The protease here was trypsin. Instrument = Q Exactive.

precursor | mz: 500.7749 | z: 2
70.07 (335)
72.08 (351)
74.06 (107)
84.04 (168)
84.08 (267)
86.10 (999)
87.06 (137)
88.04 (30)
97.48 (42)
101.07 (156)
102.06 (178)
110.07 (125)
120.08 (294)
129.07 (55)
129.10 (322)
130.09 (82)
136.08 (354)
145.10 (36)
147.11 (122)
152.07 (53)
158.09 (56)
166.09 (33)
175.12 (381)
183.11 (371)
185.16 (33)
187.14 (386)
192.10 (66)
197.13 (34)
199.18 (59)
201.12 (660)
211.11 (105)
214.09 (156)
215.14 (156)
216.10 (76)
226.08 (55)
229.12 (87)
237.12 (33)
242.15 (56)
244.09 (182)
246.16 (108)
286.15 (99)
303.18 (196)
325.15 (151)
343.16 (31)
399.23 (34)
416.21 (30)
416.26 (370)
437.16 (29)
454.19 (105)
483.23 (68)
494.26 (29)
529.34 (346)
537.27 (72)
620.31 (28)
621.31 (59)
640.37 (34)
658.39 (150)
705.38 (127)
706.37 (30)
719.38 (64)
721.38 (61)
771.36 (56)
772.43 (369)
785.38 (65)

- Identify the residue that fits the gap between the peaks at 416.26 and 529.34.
  The match is leucine or isoleucine (L/I): gap 113.08, residue mass 113.08.

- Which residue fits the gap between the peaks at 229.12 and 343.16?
  The gap amounts to 114.04; the matching residue is asparagine (N) at residue mass 114.04.

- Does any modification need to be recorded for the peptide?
  Nope.

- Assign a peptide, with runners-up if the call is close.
  EVNELLQR
Certainty: 99%
Close rivals: n/a

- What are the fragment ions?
  175.12 y1
303.18 y2
416.26 y3
529.34 y4
658.39 y5
772.43 y6
229.12 b2
343.16 b3
158.09 y1-17
286.15 y2-17
399.23 y3-17
640.37 y5-18
211.11 b2-18
325.15 b3-18
454.19 b4-18
102.06 a1
201.12 a2
216.10 internal NE-28
226.08 internal NE-18
242.15 internal LQ
244.09 internal NE
72.08 immonium V
84.04 immonium E-18
86.10 immonium L/I
87.06 immonium N
101.07 immonium Q

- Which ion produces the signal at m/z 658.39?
  m/z 658.39 is due to y5, that is, the last 5 residues (ELLQR), charge 1+.

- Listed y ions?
  y1, y2, y3, y4, y5 and y6.

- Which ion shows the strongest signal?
  That's immonium L/I at m/z 86.10, in other words the immonium ion of leucine or isoleucine.

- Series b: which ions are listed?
  b2 and b3.